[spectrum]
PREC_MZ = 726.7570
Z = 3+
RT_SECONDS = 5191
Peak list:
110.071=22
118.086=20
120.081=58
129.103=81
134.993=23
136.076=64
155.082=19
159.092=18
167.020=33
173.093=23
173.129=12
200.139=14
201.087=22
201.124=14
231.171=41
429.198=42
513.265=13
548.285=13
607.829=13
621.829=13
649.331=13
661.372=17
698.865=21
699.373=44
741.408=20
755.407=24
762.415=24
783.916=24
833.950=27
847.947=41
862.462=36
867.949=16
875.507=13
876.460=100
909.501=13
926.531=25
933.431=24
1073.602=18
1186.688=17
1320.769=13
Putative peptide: AENSLLAKVFITKQGYALLV - 90%
PTMs: none; Chemical formula: C102H168N24O28; Monoisotopic mass: 2177.2460 Da; Explained intensity: 32%; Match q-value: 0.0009; Protein: Non-homologous end-joining factor 1 (NHEJ1, Q9H9Q4); Location: 19-38; Neutral mass: 2177.249 Da; Order not shown by the fragments: A1-E2, N3-A7, K8-V9, T12-L18
Peak assignments: 118.086 [y1] | 120.081 [imm. F] | 136.076 [imm. Y] | 173.093 [a2] | 201.087 [b2] | 231.171 [y2] | 699.373 [b7] | 909.501 [b9-NH3] | 926.531 [b9] | 1073.602 [b10] | 1186.688 [b11]

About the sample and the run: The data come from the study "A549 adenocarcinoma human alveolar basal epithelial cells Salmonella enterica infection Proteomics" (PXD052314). Species in the dataset: Escherichia coli and Homo sapiens. A protease was not used on the sample before the peptides were measured. Instrument: Orbitrap Exploris 480 (fragmentation by HCD).